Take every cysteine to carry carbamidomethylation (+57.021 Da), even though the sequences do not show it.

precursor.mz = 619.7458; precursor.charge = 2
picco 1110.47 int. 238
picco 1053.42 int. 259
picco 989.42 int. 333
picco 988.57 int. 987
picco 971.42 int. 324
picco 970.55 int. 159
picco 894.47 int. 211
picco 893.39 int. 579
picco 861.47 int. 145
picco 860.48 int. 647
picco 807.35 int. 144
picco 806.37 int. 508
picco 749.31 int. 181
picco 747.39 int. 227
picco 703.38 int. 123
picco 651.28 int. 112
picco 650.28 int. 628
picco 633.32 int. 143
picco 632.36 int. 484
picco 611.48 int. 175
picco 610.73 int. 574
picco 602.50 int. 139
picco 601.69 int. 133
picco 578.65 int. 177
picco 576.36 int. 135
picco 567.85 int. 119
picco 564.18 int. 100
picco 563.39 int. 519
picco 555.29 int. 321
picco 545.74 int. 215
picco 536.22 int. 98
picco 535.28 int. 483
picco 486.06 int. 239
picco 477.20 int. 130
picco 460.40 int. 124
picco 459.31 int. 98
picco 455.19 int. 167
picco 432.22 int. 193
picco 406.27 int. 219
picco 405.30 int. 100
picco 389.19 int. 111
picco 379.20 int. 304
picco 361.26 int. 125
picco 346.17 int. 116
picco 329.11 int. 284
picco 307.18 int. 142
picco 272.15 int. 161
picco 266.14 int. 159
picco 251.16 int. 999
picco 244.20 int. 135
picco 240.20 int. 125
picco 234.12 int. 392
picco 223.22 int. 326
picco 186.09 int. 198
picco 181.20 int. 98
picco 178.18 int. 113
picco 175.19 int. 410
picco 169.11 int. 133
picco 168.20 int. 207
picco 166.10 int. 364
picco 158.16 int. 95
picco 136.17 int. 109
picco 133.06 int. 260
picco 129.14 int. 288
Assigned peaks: 175.19 = y1 +R | 406.27 = y3 +CA | 535.28 = y4 +E | 650.28 = y5 +D | 749.31 = y6 +V | 806.37 = y7 +G | 893.39 = y8 +S | 1053.42 = y9 +C | 1110.47 = y10 +G | 186.09 = b2 +QG | 346.17 = b3 +C | 389.19 = y3-NH3 | 329.11 = b3-NH3 | 158.16 = a2 or y1-NH3 | 610.73 = prec-H2O++ | 536.22 = y4 iso1 | 651.28 = y5 iso1 | 807.35 = y7 iso1 | 894.47 = y8 iso1
Peptide call: QGCSGVDECAR (prob. 0.99)
Matched intensity: 33% | Bond coverage: 9 of 10 | From protein: Pre-B-cell leukemia transcription factor-interacting protein 1 (PBXIP1, Q96AQ6) | Residues: 586-596 | Observed mass: 1237.477 Da | Specificity: one end was not made by the enzyme | Order not fixed by the main ion series: C9-A10

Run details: The sample was taken from Homo sapiens. Sample details: run type: fraction series; strain: HCCLM3; material: cultured cells; health: hepatocellular carcinoma; medium: DMEM with 10% fetal bovine serum; extract: whole-cell lysate tryptic peptides, high-pH reversed-phase fractionated; fraction: 1. Protease used: trypsin. How were the spectra acquired? On Q Exactive HF, using HCD. Fragment tolerance: 0.5 m/z.